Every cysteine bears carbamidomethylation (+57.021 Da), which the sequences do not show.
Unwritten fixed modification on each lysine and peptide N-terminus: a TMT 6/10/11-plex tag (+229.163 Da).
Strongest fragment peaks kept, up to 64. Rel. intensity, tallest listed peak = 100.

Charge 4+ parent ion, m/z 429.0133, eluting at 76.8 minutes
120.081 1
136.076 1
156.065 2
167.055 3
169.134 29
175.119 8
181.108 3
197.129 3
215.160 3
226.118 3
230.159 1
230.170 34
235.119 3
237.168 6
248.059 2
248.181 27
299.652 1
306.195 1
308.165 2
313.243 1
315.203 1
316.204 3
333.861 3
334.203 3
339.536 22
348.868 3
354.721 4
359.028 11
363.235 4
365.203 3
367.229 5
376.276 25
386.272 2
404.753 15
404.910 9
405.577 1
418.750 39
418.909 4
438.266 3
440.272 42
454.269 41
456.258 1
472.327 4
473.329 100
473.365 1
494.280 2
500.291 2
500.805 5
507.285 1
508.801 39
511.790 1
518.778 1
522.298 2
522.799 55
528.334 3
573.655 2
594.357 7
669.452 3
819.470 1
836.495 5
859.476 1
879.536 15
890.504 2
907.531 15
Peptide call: RAPGPQAHPVPK (confident, 99%)
Mods: only the fixed ones | Elemental formula: C72[13C]8H131N21[15N]2O18 | Precursor mass error: -0.6 ppm | Matched intensity: 61% | Bond coverage: 8 of 11 | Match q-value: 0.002 | Source protein: Calpain-9 (CAPN9, O14815) | Neutral mass: 1712.024 Da | Specificity: one end was not made by the enzyme | Stretches of unproven order: A2-G4, P9-V10
Assignments: 169.134 (int PV-CO); 197.129 (int PV); 226.118 (int PQ); 230.170 (tag ion); 235.119 (int HP); 237.168 (y2++); 306.195 (b4++); 348.868 (b8+++); 354.721 (b5++); 376.276 (y1); 386.272 (b1); 418.750 (b6++); 454.269 (b7++); 473.329 (y2); 522.799 (b8++); 594.357 (b4-NH3); 669.452 (y4); 819.470 (b6-NH3); 836.495 (b6); 879.536 (a7); 890.504 (b7-NH3); 907.531 (b7)

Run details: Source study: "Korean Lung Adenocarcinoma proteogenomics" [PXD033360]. Organism of origin: Homo sapiens. The sample: material: lung tissue; clinical group: never-smoker lung adenocarcinoma without EGFR or ALK alteration; extract: tryptic peptides, high-pH reversed-phase fraction, global proteome; fraction: 24. Protein cleavage by trypsin. Note that the data were acquired on Q Exactive with HCD fragmentation.